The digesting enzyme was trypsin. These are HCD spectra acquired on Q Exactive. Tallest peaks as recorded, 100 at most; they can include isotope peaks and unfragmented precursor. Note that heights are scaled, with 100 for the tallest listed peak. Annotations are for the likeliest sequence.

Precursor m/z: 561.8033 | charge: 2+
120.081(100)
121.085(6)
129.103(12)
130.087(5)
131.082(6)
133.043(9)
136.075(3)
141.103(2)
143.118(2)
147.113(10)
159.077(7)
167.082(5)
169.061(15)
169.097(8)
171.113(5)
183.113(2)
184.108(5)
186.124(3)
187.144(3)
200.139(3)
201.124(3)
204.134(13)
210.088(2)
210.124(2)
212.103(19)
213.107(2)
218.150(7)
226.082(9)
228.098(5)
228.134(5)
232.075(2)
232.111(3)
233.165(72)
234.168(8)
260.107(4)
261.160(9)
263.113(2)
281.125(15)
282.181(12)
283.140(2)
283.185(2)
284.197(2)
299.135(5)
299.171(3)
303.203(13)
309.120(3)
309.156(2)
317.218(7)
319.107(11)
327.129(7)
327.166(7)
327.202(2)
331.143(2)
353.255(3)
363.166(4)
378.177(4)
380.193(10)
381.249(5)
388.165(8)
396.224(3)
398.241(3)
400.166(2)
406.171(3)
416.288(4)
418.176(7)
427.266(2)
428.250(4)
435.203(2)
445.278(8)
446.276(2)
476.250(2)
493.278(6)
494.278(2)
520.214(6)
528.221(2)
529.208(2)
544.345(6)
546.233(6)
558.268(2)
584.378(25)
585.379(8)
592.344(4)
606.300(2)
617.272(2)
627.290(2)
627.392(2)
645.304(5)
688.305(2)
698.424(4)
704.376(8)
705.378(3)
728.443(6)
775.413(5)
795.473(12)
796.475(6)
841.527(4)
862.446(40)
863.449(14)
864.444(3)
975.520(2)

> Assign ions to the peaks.
| m/z | ion |
|---|---|
| 120.08 | immonium F |
| 121.09 | immonium F+i |
| 129.10 | y1-H2O |
| 130.09 | y1-NH3 |
| 131.08 | int. SA-CO |
| 133.04 | immonium C(cam) |
| 143.12 | int. VA-CO |
| 147.11 | y1 |
| 159.08 | int. SA |
| 171.11 | int. VA |
| 200.14 | y2-H2O |
| 201.12 | y2-NH3 |
| 218.15 | y2 |
| 228.13 | int. VQ |
| 232.08 | int. AC(+57.02) |
| 232.11 | int. C(+57.02)V-CO |
| 233.17 | a2 |
| 234.17 | a2+i |
| 260.11 | int. C(+57.02)V |
| 261.16 | b2 |
| 299.17 | int. QVA |
| 317.22 | y3 |
| 319.11 | int. SAC(+57.02) |
| 327.20 | int. VQV |
| 331.14 | int. AC(+57.02)V |
| 388.17 | int. C(+57.02)VQ |
| 398.24 | int. VQVA |
| 418.18 | int. SAC(+57.02)V |
| 427.27 | y4-H2O |
| 428.25 | y4-NH3 |
| 445.28 | y4 |
| 544.35 | y5 |
| 704.38 | y6 |
| 705.38 | y6+i |
| 775.41 | y7 |
| 862.45 | y8 |
| 863.45 | y8+i |
| 975.52 | y9 |

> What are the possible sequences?
FISAC(+57.02)VQVAK
Posterior probability: 99%

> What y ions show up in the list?
y1, y2, y3, y4, y5, y6, y7, y8 and y9.

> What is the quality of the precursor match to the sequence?
The m/z calculates to 561.8024, so the error is +1.5 ppm.